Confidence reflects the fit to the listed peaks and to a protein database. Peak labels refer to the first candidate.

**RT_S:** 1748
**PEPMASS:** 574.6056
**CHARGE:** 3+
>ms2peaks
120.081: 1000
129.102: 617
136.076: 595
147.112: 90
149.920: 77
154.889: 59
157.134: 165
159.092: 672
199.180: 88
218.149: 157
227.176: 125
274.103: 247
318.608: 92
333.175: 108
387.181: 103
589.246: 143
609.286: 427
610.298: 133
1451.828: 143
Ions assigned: 147.112 is y1, 218.149 is y2, 333.175 is y3, 609.286 is y5, 274.103 is b2, 387.181 is b3, 589.246 is b5, 129.102 is y1-H2O, 120.081 is imm F, 159.092 is imm W
Candidates, best first: {"(cam)-SELSDAPAWVFEDAK": 0.70, "SE(cam)LSDAPAWVFEDAK": 0.05, "another sequence or form": 0.25}
The fragments leave the site open.
Neutral mass: 1720.795 Da

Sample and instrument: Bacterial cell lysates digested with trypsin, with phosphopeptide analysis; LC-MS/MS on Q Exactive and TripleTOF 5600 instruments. Recorded for this sample: organism: Helicobacter pylori. The proteins underwent trypsin digestion.